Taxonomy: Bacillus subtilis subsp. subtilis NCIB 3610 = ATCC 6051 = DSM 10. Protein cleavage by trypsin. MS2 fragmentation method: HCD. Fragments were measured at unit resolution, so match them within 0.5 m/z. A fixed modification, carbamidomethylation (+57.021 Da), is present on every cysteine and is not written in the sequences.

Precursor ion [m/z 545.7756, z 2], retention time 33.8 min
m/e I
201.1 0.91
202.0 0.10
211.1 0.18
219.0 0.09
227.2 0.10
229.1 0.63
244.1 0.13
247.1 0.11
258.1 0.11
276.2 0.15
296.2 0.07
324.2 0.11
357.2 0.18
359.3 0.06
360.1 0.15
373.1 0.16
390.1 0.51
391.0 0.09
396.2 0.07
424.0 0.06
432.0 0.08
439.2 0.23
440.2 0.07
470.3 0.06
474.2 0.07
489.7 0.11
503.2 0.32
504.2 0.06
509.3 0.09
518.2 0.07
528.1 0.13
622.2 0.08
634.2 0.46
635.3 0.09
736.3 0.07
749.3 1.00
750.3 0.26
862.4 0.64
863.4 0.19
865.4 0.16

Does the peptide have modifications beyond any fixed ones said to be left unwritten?
No modification to report.

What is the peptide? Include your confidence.
EVIDMINEK (confidence 0.99)

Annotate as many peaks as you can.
{"a2+": 201.1, "b2-H2O+": 211.1, "b2+": 229.1, "y2-H2O+": 258.1, "y2+": 276.2, "b3-H2O+": 324.2, "y3-NH3+": 373.1, "y3+": 390.1, "y3+ iso1": 391.0, "b4-H2O+": 439.2, "b4-H2O+ iso1": 440.2, "y4+": 503.2, "y4+ iso1": 504.2, "y5+": 634.2, "y5+ iso1": 635.3, "y6+": 749.3, "y6+ iso1": 750.3, "y7+": 862.4, "y7+ iso1": 863.4}